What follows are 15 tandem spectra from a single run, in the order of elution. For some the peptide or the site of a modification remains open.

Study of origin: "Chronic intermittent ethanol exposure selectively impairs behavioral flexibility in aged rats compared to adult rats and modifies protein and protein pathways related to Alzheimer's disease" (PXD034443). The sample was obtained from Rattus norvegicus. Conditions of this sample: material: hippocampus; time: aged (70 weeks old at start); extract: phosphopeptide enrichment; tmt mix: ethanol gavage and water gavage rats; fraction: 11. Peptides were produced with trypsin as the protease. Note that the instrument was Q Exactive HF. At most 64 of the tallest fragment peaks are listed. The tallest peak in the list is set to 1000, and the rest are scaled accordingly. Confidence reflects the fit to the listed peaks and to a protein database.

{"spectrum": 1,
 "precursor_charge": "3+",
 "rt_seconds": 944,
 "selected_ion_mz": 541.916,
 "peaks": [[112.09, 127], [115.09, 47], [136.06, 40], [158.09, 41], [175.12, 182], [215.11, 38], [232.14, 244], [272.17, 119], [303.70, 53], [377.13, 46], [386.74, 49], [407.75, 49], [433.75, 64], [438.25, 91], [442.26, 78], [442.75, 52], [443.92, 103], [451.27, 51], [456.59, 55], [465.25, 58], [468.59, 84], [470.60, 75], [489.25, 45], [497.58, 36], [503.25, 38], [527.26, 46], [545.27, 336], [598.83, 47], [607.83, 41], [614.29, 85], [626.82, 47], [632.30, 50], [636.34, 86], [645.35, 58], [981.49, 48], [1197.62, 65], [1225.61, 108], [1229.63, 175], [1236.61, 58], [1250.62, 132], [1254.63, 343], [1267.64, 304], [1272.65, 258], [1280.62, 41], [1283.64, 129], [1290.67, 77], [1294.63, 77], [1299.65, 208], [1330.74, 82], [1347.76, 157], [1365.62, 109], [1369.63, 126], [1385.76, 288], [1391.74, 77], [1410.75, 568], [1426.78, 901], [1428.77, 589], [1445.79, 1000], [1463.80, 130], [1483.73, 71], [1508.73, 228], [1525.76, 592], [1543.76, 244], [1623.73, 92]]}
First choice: (+304.21)-RQS(+79.97)RS(+79.97)PSEGR, more likely than not, 80%
Peak identities: y(1) = 175.12, y(2) = 232.14, y(5) = 545.27, y(1)-NH3 = 158.09, y(2)-NH3 = 215.11, y(5)-H2O = 527.26, y(6)-H3PO4 = 614.29, b(4)-H3PO4(2+) = 407.75, b(5)-H3PO4 = 981.49, b(8)-H3PO4 = 1294.63, precursor = 1623.73, immonium R-NH3 = 112.09

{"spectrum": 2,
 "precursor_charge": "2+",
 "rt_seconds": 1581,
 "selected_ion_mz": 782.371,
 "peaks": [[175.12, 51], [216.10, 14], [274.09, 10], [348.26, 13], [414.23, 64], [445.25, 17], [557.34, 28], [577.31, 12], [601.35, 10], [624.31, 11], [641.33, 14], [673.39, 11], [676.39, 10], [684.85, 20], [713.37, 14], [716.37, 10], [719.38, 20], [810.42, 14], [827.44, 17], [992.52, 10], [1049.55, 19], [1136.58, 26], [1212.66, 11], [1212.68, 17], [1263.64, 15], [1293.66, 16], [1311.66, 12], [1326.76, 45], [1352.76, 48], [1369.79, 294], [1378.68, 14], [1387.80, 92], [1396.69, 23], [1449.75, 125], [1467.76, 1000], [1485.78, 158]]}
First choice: not identified

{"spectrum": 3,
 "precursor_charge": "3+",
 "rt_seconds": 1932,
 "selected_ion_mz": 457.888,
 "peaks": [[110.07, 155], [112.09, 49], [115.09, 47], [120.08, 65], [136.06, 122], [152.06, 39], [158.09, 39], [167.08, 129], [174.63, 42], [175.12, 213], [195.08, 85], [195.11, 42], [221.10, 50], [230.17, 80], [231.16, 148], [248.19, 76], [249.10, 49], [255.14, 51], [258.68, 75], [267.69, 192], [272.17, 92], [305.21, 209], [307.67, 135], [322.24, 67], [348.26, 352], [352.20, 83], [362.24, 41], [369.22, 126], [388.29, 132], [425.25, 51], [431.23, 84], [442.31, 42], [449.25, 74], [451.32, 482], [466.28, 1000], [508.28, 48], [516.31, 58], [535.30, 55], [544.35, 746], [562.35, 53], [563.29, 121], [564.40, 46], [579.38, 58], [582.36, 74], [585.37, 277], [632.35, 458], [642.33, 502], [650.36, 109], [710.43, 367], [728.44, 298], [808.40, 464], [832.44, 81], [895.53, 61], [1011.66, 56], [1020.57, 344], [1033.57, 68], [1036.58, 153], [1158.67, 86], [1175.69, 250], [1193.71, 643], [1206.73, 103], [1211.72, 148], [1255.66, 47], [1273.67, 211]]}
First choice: (+304.21)-RT(+79.97)PS(+79.97)PPPR, almost certain, 98%
Peak identities: y(1) = 175.12, y(2) = 272.17, y(3) = 369.22, y(4) = 466.28, b(1)(2+) = 231.16, b(2) = 642.33, y(1)-NH3 = 158.09, y(2)-NH3 = 255.14, y(3)-NH3 = 352.20, y(4)-NH3 = 449.25, y(5)-H3PO4 = 535.30, y(6)-H3PO4 = 632.35, b(2)-H3PO4 = 544.35, b(4)-H3PO4 = 808.40, immonium R-NH3 = 112.09, whole tag = 305.21

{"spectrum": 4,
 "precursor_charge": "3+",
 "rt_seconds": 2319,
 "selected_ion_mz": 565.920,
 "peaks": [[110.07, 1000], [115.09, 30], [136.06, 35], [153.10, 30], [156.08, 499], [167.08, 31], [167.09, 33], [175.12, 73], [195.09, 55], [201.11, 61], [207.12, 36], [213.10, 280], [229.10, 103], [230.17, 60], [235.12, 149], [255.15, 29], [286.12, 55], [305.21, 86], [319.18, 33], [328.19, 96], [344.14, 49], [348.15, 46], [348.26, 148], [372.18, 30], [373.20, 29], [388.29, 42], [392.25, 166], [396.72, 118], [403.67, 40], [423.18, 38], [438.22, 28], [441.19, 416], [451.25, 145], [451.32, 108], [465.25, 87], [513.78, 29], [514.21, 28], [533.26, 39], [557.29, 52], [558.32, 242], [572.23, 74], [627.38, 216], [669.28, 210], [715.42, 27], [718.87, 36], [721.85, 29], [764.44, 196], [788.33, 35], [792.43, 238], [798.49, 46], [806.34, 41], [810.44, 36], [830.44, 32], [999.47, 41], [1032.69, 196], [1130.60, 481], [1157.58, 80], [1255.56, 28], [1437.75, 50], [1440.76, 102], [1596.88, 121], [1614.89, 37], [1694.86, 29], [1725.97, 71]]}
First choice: no confident match

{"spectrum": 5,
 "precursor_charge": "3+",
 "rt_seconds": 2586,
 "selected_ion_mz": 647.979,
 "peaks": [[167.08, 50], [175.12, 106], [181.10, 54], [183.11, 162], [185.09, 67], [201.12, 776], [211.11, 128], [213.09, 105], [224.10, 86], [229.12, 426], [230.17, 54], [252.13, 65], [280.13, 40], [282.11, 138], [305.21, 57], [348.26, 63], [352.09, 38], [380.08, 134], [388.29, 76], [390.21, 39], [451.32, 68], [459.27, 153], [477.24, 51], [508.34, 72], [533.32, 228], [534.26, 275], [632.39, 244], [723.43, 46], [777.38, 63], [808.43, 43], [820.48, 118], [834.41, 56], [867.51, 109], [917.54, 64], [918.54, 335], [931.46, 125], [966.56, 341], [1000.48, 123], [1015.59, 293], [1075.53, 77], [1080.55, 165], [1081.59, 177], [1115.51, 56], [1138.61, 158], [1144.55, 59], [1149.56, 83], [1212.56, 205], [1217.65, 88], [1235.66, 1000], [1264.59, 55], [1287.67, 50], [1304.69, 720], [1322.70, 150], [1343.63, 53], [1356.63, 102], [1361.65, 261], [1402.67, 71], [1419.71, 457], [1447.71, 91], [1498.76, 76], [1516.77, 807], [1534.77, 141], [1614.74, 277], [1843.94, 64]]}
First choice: (+304.21)-LT(+79.97)NPLEPDNSSSQR, less likely, 20%; alternatively (+304.21)-LTNPLEPDNS(+79.97)SSQR, less likely, 10%
Too few site-determining ions to place the modification firmly.
Peak identities (best match): y(1) = 175.12, y(3) = 390.21, y(4) = 477.24, y(12) = 1343.63, b(7) = 1149.56, b(8) = 1264.59, y(10)-NH3 = 1115.51, y(11)-NH3 = 1212.56, b(9)-NH3 = 1361.65, whole tag = 305.21

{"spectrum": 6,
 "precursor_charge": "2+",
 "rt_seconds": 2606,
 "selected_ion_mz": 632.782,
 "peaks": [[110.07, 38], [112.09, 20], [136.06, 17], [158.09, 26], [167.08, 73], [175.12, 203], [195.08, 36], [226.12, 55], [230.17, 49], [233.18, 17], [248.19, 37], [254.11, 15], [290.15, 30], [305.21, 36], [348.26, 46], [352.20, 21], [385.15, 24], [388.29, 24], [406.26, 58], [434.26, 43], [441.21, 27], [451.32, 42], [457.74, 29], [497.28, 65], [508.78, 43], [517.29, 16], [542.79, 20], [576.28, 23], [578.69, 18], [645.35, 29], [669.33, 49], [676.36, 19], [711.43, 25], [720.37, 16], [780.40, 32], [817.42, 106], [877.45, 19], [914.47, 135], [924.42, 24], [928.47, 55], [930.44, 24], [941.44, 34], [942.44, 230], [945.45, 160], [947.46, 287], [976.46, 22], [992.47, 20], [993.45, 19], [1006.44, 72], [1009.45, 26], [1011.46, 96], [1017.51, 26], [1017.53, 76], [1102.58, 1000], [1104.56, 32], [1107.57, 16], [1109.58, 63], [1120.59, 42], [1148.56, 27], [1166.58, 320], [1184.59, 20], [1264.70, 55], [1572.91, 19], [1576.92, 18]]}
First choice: (+304.21)-EM(+15.99)QVS(+79.97)DR, about even, 45%
Peak identities: y(1) = 175.12, y(2) = 290.15, b(1) = 434.26, y(1)-NH3 = 158.09, b(2)-CH4SO = 517.29, b(3)-CH4SO = 645.35, b(5)-H3PO4 = 877.45, b(6)-H3PO4 = 992.47, a(1) = 406.26, immonium R-NH3 = 112.09, whole tag = 305.21

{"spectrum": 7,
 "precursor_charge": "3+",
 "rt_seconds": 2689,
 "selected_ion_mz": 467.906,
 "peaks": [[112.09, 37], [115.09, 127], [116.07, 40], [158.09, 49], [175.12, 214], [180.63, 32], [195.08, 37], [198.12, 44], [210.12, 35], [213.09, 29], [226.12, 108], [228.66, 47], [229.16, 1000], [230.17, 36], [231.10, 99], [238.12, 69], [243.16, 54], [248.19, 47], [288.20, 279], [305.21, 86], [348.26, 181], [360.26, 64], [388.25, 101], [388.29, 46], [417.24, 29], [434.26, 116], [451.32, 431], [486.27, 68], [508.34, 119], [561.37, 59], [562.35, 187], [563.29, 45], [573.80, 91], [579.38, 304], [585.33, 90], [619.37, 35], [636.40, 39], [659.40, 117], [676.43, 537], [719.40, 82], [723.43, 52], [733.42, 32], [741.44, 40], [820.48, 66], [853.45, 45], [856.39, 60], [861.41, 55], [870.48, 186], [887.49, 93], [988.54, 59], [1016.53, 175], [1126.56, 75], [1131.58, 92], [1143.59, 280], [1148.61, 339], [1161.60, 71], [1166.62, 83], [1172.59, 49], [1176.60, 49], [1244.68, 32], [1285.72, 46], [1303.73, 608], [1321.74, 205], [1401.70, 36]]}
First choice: (+304.21)-EERVS(+79.97)ELR, highly likely, 95%
Peak identities: y(1) = 175.12, y(2) = 288.20, y(3) = 417.24, b(1) = 434.26, b(2) = 563.29, b(3) = 719.40, y(1)-NH3 = 158.09, y(4)-H3PO4 = 486.27, y(5)-H3PO4 = 585.33, y(6)-H3PO4 = 741.44, y(7)-H3PO4 = 870.48, b(5)-H3PO4 = 887.49, b(6)-H3PO4 = 1016.53, precursor = 1401.70, immonium R-NH3 = 112.09, whole tag = 305.21

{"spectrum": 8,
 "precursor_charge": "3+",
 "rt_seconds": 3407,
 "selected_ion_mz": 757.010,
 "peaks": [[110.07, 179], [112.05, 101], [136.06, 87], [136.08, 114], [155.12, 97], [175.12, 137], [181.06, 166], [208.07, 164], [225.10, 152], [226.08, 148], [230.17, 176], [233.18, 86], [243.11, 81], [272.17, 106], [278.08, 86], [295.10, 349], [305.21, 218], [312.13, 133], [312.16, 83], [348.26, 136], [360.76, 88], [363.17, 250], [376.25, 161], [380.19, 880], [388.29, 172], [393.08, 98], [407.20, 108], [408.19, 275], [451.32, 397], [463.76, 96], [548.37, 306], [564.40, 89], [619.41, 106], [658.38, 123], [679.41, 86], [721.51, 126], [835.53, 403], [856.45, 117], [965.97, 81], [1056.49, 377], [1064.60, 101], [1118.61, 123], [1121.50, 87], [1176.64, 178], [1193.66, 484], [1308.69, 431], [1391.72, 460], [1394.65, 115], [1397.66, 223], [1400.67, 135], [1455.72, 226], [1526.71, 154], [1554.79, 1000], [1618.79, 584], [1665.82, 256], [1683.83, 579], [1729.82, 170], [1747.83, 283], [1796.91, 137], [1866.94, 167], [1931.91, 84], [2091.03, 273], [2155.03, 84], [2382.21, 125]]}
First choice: no peptide assigned

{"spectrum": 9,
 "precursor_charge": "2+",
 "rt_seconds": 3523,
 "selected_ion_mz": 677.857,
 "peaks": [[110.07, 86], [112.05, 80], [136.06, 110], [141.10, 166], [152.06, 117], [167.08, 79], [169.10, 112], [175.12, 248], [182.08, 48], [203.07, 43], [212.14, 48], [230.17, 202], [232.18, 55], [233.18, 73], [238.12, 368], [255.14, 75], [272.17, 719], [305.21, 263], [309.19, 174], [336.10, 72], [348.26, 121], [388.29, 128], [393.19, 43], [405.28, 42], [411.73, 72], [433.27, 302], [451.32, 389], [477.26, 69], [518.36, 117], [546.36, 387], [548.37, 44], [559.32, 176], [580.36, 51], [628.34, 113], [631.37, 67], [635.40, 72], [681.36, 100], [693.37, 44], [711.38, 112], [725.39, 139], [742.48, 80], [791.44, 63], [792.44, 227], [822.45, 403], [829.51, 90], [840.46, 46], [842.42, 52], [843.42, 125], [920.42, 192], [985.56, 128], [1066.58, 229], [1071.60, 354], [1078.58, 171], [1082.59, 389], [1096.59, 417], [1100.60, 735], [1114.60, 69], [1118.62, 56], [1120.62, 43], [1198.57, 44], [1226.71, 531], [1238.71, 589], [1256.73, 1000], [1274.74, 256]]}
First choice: (+304.21)-QIPVSSS(+79.97)PR, more likely than not, 80%; alternatively (+304.21)-QIPVSS(+79.97)SPR, less likely, 10%
Too few site-determining ions to place the modification firmly.
Peak identities (best match): y(1) = 175.12, y(2) = 272.17, b(1) = 433.27, b(2) = 546.36, b(4) = 742.48, b(5) = 829.51, y(2)-NH3 = 255.14, y(7)-H3PO4 = 711.38, b(7)-H3PO4 = 985.56, a(1) = 405.28, a(2) = 518.36, whole tag = 305.21

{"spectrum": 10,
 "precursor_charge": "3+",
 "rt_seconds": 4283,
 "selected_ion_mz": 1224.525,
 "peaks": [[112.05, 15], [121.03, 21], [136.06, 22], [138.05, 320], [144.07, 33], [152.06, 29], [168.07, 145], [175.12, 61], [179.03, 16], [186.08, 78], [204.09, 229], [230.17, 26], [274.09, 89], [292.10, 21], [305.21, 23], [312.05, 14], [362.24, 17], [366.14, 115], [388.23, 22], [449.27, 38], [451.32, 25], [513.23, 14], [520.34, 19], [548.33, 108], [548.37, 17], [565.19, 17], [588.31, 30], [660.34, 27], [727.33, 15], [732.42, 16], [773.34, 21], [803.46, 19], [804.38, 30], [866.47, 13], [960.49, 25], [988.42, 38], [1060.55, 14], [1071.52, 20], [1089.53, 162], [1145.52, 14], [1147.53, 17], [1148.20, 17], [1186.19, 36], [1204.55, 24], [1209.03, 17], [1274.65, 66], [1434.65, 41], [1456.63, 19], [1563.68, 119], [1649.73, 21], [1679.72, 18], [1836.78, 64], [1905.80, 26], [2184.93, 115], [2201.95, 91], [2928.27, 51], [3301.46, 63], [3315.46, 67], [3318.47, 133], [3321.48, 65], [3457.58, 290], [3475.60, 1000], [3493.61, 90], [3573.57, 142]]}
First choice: (+304.21)-GSVPSAQEVDQVS(+79.97)S(+79.97)SADETEDERSEAENVR, highly likely, 85%; alternatively (+304.21)-GSVPSAQEVDQVS(+79.97)SS(+79.97)ADETEDERSEAENVR, less likely, 10%
Too few site-determining ions to place the modification firmly.
Peak identities (best match): y(1) = 175.12, y(3) = 388.23, y(5) = 588.31, y(7) = 804.38, y(8) = 960.49, y(9) = 1089.53, y(10) = 1204.55, y(12) = 1434.65, y(13) = 1563.68, y(16) = 1836.78, b(1) = 362.24, b(2) = 449.27, b(3) = 548.33, b(5) = 732.42, b(6) = 803.46, b(8) = 1060.55, b(10) = 1274.65, y(9)-H2O = 1071.52, y(13)-H2O(2+) = 773.34, b(15)-NH3 = 1905.80, a(3) = 520.34, internal PSAQE = 513.23, whole tag = 305.21

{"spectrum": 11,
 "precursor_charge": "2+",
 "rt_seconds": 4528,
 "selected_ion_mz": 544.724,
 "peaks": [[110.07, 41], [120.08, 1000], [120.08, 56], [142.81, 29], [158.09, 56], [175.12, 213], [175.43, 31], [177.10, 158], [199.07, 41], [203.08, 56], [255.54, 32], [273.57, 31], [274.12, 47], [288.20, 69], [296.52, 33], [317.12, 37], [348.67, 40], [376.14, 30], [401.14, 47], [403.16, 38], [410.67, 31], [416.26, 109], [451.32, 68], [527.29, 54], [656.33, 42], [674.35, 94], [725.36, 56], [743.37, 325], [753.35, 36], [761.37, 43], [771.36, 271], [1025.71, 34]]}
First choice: unassigned

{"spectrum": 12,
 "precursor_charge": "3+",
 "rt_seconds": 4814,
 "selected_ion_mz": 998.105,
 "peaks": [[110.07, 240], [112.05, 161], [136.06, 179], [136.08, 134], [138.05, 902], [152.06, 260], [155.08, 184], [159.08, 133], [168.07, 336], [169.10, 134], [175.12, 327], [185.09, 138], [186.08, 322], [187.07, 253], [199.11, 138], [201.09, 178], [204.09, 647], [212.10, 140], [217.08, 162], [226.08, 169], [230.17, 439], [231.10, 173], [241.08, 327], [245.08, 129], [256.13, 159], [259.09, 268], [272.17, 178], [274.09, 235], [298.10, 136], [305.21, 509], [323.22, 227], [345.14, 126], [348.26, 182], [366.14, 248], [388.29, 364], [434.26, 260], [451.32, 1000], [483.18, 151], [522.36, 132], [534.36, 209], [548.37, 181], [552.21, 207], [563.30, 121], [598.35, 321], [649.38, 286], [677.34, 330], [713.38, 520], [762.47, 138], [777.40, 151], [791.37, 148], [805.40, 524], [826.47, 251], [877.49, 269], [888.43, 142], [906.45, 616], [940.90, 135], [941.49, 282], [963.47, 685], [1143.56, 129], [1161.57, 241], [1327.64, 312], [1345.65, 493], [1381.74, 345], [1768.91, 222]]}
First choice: (+304.21)-EENQTGPTTT(+79.97)PS(+79.97)DTQDLDM(+15.99)K(+304.21), about even, 50%; alternatively (+304.21)-EENQTGPTTT(+79.97)PSDT(+79.97)QDLDM(+15.99)K(+304.21), less likely, 25%; alternatively (+304.21)-EENQTGPTT(+79.97)TPS(+79.97)DTQDLDM(+15.99)K(+304.21), less likely, 10%; alternatively (+304.21)-EENQTGPTTTPS(+79.97)DT(+79.97)QDLDM(+15.99)K(+304.21), less likely, 10%
Too few site-determining ions to place the modification firmly.
Peak identities (best match): y(1) = 451.32, y(2) = 598.35, y(3) = 713.38, y(4) = 826.47, y(5) = 941.49, b(1) = 434.26, b(2) = 563.30, b(3) = 677.34, b(4) = 805.40, b(5) = 906.45, b(6) = 963.47, b(8) = 1161.57, y(2)-CH4SO = 534.36, y(3)-CH4SO = 649.38, y(4)-CH4SO = 762.47, y(5)-CH4SO = 877.49, b(5)-H2O = 888.43, b(8)-H2O = 1143.56, b(10)-H3PO4 = 1345.65, a(4) = 777.40, internal TGP = 256.13, internal DTQ = 345.14, whole tag = 305.21

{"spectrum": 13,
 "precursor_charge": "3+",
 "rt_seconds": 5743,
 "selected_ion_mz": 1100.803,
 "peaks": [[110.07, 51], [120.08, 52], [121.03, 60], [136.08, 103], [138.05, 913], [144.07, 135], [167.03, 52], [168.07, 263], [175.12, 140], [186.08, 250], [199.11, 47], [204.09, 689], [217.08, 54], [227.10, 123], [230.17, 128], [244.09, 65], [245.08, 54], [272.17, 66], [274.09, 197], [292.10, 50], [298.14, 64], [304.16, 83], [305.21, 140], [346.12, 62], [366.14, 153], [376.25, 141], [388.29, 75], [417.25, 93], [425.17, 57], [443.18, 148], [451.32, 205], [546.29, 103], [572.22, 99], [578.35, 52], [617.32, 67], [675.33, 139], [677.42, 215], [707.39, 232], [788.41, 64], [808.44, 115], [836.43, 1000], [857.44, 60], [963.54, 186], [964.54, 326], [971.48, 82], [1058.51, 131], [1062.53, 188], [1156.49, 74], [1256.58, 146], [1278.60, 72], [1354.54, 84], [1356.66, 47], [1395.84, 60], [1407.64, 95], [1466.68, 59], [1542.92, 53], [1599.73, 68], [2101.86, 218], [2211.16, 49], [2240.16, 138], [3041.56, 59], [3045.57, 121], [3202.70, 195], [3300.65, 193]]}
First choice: (+304.21)-ATTEEPETDEVDQVS(+79.97)ESNS(+79.97)IEELER, almost certain, 98%
Peak identities: y(1) = 175.12, y(2) = 304.16, y(3) = 417.25, y(4) = 546.29, y(5) = 675.33, y(6) = 788.41, y(9) = 1156.49, b(1) = 376.25, b(3) = 578.35, b(4) = 707.39, b(5) = 836.43, b(7) = 1062.53, b(9) = 1278.60, b(10) = 1407.64, y(7)-H3PO4 = 857.44, y(8)-H3PO4 = 971.48, y(9)-H3PO4 = 1058.51, y(11)-H3PO4 = 1354.54, a(5) = 808.44, internal ETD = 346.12, internal PETD = 443.18, internal PETDE = 572.22, whole tag = 305.21

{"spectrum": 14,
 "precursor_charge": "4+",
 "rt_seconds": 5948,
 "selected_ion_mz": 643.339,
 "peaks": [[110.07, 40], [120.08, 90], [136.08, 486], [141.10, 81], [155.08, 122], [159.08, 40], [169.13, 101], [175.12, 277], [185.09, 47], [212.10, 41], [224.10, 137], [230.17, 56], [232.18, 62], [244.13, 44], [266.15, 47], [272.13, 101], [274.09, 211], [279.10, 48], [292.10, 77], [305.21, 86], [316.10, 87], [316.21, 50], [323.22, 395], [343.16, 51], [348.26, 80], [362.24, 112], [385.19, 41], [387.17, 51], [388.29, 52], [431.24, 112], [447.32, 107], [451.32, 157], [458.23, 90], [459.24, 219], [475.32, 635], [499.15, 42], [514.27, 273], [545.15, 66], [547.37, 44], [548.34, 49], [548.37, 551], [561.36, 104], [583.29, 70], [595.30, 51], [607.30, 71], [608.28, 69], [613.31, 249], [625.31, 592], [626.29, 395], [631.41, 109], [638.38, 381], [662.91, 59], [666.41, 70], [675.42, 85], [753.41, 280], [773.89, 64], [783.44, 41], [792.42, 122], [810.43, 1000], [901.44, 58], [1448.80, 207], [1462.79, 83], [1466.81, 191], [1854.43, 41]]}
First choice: unidentified

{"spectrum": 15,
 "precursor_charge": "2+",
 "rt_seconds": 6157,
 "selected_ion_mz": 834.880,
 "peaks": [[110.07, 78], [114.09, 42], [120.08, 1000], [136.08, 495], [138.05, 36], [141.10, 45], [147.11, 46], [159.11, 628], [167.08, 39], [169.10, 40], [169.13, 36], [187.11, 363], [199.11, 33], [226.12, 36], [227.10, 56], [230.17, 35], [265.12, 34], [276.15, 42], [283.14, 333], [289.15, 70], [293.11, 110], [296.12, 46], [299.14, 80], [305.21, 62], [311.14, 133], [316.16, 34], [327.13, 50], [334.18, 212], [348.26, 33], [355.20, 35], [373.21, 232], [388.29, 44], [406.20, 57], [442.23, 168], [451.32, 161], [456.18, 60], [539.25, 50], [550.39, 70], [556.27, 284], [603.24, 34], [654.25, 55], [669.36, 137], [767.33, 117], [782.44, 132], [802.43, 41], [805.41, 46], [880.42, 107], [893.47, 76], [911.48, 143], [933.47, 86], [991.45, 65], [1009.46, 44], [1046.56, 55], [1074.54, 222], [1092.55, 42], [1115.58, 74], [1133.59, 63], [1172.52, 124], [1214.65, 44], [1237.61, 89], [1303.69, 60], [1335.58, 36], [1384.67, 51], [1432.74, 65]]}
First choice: no confident match